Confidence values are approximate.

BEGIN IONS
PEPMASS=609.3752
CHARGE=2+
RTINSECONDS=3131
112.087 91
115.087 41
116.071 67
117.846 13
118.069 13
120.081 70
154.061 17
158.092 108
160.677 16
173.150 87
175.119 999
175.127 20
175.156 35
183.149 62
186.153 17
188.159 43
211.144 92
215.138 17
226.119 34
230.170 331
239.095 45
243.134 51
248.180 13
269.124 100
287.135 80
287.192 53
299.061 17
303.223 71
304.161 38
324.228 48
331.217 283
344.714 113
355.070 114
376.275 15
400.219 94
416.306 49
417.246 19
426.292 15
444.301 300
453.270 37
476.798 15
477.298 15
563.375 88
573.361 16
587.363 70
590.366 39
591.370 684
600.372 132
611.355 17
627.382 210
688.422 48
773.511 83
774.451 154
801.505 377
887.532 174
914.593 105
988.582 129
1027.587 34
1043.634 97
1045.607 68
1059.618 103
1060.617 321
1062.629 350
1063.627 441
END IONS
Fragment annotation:
  175.119 y1
  304.161 y2
  417.246 y3
  627.382 y5
  774.451 y6
  887.532 y7
  331.217 b1
  444.301 b2
  591.370 b3
  688.422 b4
  801.505 b5
  914.593 b6
  1043.634 b7
  158.092 y1-NH3
  287.135 y2-NH3
  400.219 y3-NH3
  426.292 b2-H2O
  573.361 b3-H2O
  303.223 a1
  416.306 a2
  563.375 a3
  773.511 a5
  600.372 p-H2O²⁺
  183.149 internal-PL-CO
  211.144 internal-PL
  215.138 internal-LE-CO
  243.134 internal-LE
  324.228 internal-PLL
  453.270 internal-PLLE
  112.087 Imm-R-NH3
  120.081 Imm-F
  230.170 tag ion
Candidate peptides:
#1 [+229.1629]-TLFPLLER, 99%
Elemental formula: C55[13C]4H97N12[15N]O14 | Calculated monoisotopic mass: 1216.7382 Da | Neutral mass: 1216.736 Da | Order not shown by the fragments: none

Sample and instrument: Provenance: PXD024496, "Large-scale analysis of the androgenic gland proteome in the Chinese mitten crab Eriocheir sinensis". Source organism: Eriocheir sinensis. Conditions of this sample: material: androgenic gland. Cleavage enzyme: trypsin. Spectra were acquired by HCD fragmentation; the instrument was Q Exactive HF.